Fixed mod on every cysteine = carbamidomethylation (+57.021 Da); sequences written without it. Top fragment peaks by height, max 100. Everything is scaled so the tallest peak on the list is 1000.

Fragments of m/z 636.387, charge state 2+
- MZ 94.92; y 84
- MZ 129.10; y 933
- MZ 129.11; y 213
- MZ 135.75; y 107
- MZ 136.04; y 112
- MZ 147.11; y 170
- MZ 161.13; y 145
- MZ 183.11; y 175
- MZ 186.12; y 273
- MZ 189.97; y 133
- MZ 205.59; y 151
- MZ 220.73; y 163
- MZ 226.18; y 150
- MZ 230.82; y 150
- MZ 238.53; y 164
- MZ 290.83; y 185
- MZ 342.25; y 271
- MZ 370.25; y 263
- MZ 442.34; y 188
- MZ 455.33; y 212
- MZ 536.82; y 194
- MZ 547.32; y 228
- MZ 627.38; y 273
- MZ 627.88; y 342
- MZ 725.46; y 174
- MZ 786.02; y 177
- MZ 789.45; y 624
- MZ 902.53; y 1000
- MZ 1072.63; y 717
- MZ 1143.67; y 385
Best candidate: KAGIILESQGKK
Assignment confidence: very high
Alternative assignments: none
Chemical formula: C56H102N16O17; Calculated mass: 1270.7609 Da; Matched intensity: 72%; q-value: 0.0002; Neutral mass: 1270.759 Da
Interpreted peaks:
mz,ion
902.53,y8
129.10,y1-H2O
1072.63,y10
789.45,y7
1143.67,y11
627.88,prec-NH3^2
186.12,int. GK
627.38,prec-H2O^2
342.25,a4
370.25,b4
547.32,y5
536.82,y10^2
183.11,b2-NH3
725.46,b7
147.11,y1

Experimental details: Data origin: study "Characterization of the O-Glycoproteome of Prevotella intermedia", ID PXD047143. The sample material stems from Prevotella intermedia ATCC 25611 = DSM 20706. Prevotella intermedia was fractionated into membrane, soluble, detergent-extracted inner membrane and outer membrane vesicle samples to characterise its O-glycoproteome. Some membrane and vesicle samples were partially deglycosylated with trifluoromethanesulfonic acid. Proteins were separated by SDS-PAGE into 12 gel segments, digested and analysed by LC-MS/MS. The sample: strain: ATCC 25611. The digesting enzyme was trypsin. Note that the instrument was Orbitrap Fusion Lumos.